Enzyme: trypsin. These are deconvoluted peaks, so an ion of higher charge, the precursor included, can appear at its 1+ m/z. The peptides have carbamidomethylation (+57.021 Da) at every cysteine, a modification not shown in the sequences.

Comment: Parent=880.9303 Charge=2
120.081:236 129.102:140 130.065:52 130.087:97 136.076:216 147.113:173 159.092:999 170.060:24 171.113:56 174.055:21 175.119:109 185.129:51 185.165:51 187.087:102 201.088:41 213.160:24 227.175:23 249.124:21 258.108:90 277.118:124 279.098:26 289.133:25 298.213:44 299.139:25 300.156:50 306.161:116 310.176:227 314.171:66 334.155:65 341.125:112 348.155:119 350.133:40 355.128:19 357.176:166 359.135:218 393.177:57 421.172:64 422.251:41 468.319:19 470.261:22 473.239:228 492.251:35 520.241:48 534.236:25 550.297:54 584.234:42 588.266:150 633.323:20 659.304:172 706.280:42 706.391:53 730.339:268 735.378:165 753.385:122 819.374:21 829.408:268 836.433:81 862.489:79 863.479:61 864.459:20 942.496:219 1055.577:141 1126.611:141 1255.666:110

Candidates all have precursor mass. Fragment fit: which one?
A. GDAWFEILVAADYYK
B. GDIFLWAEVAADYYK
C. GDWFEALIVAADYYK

C. Matched fragment ions of the b and y series: 11 for A, 7 for B and 14 for C.

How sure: very strong
Assigned peaks: 147.11 y1, 310.18 y2, 473.24 y3, 588.27 y4, 659.30 y5, 730.34 y6, 829.41 y7, 942.50 y8, 1055.58 y9, 1126.61 y10, 1255.67 y11, 359.14 b3, 706.28 b6, 819.37 b7, 129.10 y1-H2O, 130.09 y1-NH3, 341.13 b3-H2O, 171.11 internal-VA, 185.13 internal-AL, 185.17 internal-IV-CO, 201.09 internal-EA, 213.16 internal-IV, 227.18 internal-LI, 249.12 internal-FE-CO, 258.11 internal-AAD, 277.12 internal-FE, 279.10 internal-DY, 298.21 internal-ALI, 306.16 internal-WF-CO, 314.17 internal-EAL, 334.16 internal-WF, 348.16 internal-FEA, 350.13 internal-ADY, 357.18 internal-VAAD, 421.17 internal-AADY, 534.24 internal-WFEA, 120.08 immonium F, 136.08 immonium Y, 159.09 immonium W